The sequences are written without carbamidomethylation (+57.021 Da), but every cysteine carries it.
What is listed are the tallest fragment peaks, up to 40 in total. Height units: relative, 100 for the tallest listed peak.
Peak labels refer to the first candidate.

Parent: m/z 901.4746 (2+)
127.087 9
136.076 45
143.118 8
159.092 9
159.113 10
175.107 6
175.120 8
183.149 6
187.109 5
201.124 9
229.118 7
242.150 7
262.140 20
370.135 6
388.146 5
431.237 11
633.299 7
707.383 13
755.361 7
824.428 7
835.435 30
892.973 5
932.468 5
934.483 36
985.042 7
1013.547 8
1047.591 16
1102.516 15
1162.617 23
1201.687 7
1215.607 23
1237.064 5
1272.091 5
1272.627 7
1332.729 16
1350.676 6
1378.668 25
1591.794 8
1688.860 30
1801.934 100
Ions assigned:
175.120: y1
431.237: y3
707.383: y5
835.435: y6
1047.591: y8
1162.617: y9
1332.729: y11
1591.794: y14
1688.860: y15
755.361: b8
183.149: a2
892.973: parent-NH3^2+
1801.934: parent
136.076: imm(Y)
Rank 1: LPDGSGLDLVQYIQQR - confident
Monoisotopic mass: 1800.9370 Da
Mass error: -1.3 ppm
Intensity explained: 55%
Bonds covered: 9 of 15
Protein match: Response regulator protein PilR (pilR, Q00934)
Protein positions: 57-72
Taxon: Pseudomonas aeruginosa
Neutral mass: 1800.935 Da

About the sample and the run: Biological source: Pseudomonas aeruginosa BWHPSA046. Conditions of this sample: strain: PAO1; material: total cell lysate; extract: streptavidin enrichment of desthiobiotin-clicked proteins. The digesting enzyme was trypsin. Spectra from Q Exactive Plus. Peaks come from MaxQuant's processed lists, in which most multiply charged fragments are given as 1+.